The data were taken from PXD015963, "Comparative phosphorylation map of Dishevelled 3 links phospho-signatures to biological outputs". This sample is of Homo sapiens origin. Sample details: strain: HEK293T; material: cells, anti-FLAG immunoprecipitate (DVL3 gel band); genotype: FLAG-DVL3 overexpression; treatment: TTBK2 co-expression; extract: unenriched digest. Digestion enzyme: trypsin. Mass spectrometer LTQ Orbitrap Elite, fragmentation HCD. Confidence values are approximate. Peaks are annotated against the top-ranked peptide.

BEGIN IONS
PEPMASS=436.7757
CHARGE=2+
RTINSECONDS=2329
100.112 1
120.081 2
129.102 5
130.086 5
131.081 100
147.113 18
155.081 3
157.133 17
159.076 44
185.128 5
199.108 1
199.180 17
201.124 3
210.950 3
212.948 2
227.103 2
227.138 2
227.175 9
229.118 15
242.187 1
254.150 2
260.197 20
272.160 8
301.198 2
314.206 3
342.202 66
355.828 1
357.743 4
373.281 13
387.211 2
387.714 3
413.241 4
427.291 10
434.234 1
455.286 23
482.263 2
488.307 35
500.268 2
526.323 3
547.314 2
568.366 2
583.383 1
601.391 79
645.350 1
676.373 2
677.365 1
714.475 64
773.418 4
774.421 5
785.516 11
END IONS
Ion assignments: y1-H2O = 129.102; y1-NH3 = 130.086; a2 = 131.081; y1 = 147.113; internal-AI-CO = 157.133; b2 = 159.076; internal-AI = 185.128; internal-II-CO = 199.180; internal-ID-CO = 201.124; internal-II = 227.175; internal-ID = 229.118; y2-H2O = 242.187; b3-H2O = 254.150; y2 = 260.197; b3 = 272.160; y5(2+) = 301.198; internal-IID = 342.202; y6(2+) = 357.743; y3 = 373.281; internal-AIID = 413.241; internal-IIDL = 455.286; b5-H2O = 482.263; y4 = 488.307; b5 = 500.268; y5-H2O = 583.383; y5 = 601.391; y6 = 714.475; y7 = 785.516
First choice: SAIIDLIK, probability 0.99
Mods: none | Mass error: -1.2 ppm | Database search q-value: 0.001 | Source protein: ATP-dependent DNA/RNA helicase DHX36 (DHX36, Q9H2U1) | Location: 981-988 | Measured neutral mass: 871.537 Da